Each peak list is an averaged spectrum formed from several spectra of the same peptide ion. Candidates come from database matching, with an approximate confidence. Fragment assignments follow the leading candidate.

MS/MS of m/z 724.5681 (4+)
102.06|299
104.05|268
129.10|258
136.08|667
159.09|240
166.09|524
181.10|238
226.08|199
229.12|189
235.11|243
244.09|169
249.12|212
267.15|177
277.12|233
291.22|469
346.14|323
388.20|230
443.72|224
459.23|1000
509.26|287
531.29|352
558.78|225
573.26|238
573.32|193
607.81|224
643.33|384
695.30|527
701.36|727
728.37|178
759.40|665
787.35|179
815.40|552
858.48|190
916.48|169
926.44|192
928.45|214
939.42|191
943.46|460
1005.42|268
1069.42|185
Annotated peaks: 573.26 y4; 1069.42 y8; 1005.42 y16^2+; 388.20 b2 +[iTRAQ4plex]-NE; 459.23 b3 +A; 701.36 b5 +LE; 815.40 b6 +N; 943.46 b8 +AG; 509.26 y4-CH4SO; 787.35 y6-CH4SO; 926.44 b8-NH3; 102.06 Imm-E; 104.05 Imm-M; 136.08 Imm-Y
Potential peptides:
- [iTRAQ4plex]-NEALENAGMLDTFFESMYDHM[Oxidation]NR	85%
Matched intensity: 43% | Bond coverage: 8 of 22 | Stretches of unproven order: N1-E2, L4-E5, M9-E15, S16-D19, H20-R23

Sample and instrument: Sampled organism(s): Plasmodium falciparum. Tandem mass spectra were obtained by HCD.